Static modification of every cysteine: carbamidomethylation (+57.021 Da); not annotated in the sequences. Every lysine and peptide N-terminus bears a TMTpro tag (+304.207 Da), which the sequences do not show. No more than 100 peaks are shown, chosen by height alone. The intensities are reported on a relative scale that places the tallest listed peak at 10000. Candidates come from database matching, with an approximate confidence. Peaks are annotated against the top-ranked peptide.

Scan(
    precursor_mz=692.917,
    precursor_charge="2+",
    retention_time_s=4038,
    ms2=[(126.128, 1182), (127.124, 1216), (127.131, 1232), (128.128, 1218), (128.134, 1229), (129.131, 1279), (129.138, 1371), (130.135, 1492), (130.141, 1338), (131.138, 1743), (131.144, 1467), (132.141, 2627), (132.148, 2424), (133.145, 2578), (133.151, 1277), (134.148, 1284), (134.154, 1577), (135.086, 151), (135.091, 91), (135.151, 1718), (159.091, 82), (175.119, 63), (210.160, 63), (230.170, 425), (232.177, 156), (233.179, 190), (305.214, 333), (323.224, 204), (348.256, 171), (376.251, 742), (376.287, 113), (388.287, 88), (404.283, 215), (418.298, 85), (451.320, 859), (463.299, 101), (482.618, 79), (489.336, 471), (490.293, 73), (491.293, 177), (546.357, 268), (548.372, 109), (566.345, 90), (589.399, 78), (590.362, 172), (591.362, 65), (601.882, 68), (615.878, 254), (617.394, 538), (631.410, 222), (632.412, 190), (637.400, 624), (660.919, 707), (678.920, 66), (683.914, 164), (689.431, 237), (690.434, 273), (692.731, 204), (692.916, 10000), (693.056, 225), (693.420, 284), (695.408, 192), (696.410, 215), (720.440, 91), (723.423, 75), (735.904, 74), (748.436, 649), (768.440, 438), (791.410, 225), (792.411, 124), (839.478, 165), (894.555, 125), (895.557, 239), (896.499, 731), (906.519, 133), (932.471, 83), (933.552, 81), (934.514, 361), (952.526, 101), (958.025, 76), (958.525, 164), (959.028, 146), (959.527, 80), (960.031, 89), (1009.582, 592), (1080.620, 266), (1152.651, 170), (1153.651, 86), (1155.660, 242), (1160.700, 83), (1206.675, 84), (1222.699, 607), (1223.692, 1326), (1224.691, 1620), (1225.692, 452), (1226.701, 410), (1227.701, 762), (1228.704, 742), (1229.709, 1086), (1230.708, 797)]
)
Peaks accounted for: 451.320 [y1+ +K]; 637.400 [y2+ +W]; 768.440 [y3+ +M]; 839.478 [y4+ +A]; 896.499 [y5+ +G]; 1009.582 [y6+ +L]; 376.251 [b1+ +A]; 489.336 [b2+ +L]; 546.357 [b3+ +G]; 617.394 [b4+ +A]; 748.436 [b5+ +M]; 934.514 [b6+ +W]; 348.256 [a1+]; 589.399 [a4+]; 720.440 [a5+]; 906.519 [a6+]; 683.914 [prec-H2O++]; 692.916 [prec++]; 159.091 [W immonium]; 305.214 [intact tag]; 126.128 [reporter]; 127.124 [reporter]; 127.131 [reporter]; 128.128 [reporter]; 128.134 [reporter]; 129.131 [reporter]; 129.138 [reporter]; 130.135 [reporter]; 130.141 [reporter]; 131.138 [reporter]; 131.144 [reporter]; 132.141 [reporter]; 132.148 [reporter]; 133.145 [reporter]; 133.151 [reporter]; 134.148 [reporter]; 134.154 [reporter]; 135.151 [reporter]; 693.420 [prec++ isotope]
Sequence: ALGAMWK - 99%
Modified residues: only the fixed ones; Elemental formula: C52[13C]14H107N11[15N]4O14S; Intensity explained: 74%; Cleavages seen: 6 of 6; From protein: E3 ubiquitin-protein ligase TRIM9 (Trim9, Q8C7M3); Location: 265-271; Species: Mus musculus; Observed mass: 1383.819 Da; Order not fixed by the main ion series: none

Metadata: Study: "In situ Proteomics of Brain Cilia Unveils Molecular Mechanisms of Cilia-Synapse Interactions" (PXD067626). The origin of the sample is Mus musculus. The enzyme used for digestion was trypsin. Fragmentation was carried out by HCD.